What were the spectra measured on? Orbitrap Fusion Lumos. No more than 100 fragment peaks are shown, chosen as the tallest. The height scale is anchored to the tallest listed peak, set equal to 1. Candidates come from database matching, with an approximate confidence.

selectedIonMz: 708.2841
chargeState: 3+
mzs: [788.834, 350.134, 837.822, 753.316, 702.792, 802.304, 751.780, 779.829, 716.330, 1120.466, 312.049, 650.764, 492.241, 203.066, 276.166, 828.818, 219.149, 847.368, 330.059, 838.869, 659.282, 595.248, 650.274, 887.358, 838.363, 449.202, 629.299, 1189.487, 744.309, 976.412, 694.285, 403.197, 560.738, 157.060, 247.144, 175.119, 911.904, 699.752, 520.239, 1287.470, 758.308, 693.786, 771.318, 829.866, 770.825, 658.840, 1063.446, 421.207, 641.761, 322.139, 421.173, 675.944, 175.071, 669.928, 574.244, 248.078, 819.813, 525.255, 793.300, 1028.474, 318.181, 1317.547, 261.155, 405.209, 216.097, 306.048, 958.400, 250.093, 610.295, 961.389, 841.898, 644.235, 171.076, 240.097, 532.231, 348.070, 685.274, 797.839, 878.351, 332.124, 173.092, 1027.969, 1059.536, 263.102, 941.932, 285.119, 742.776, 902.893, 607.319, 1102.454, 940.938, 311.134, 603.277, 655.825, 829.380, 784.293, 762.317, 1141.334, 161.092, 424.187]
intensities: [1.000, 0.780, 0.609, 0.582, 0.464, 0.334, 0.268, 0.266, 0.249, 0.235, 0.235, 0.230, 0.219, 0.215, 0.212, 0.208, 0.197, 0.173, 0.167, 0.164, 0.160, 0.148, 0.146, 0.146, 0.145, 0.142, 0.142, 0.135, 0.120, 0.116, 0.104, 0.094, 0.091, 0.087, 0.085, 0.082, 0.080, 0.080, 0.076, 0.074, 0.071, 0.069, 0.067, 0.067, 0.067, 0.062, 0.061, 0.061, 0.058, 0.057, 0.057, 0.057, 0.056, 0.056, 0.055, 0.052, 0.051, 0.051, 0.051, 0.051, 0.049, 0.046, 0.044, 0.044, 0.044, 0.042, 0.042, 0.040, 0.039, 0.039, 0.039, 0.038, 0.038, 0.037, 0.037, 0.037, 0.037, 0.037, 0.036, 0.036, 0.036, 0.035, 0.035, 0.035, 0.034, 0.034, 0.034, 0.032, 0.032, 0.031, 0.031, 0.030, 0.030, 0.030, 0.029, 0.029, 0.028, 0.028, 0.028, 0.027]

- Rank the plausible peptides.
  SDFVATSQS[Phospho]GSEMSHSETR
Est. probability: 99%

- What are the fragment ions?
  * 173.092 = int. AT
* 175.071 = a2
* 175.119 = y1
* 203.066 = b2
* 216.097 = int. SQ
* 219.149 = int. FV-CO
* 247.144 = int. FV
* 263.102 = int. DF
* 276.166 = y2
* 318.181 = int. FVA
* 322.139 = a3
* 332.124 = b3-H2O
* 350.134 = b3
* 405.209 = y3
* 421.207 = a4
* 424.187 = y7++
* 449.202 = b4
* 492.241 = y4
* 520.239 = b5
* 532.231 = y9++
* 560.738 = y10++
* 595.248 = y11-H3PO4++
* 603.277 = b6-H2O
* 629.299 = y5
* 644.235 = y11++
* 659.282 = y12-H3PO4++
* 699.752 = y12-NH3++
* 702.792 = y13-H3PO4++
* 716.330 = y6
* 742.776 = y13-H2O++
* 751.780 = y13++
* 753.316 = y14-H3PO4++
* 788.834 = y15-H3PO4++
* 793.300 = y14-H2O++
* 802.304 = y14++
* 828.818 = y15-H2O++
* 837.822 = y15++
* 838.363 = y16-H3PO4++
* 838.869 = y16-H3PO4++ isotope
* 847.368 = y7
* 878.351 = y16-H2O++
* 887.358 = y16++
* 911.904 = y17-H3PO4++
* 958.400 = y8-H2O
* 976.412 = y8
* 1063.446 = y9
* 1102.454 = y10-H2O
* 1120.466 = y10
* 1189.487 = y11-H3PO4
* 1287.470 = y11
* 1317.547 = y12-H3PO4

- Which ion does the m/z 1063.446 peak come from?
  That peak, m/z 1063.446, is y9: the last 9 residues (SEMSHSETR), charge 1+.

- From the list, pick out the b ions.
  b2, b3, b4 and b5.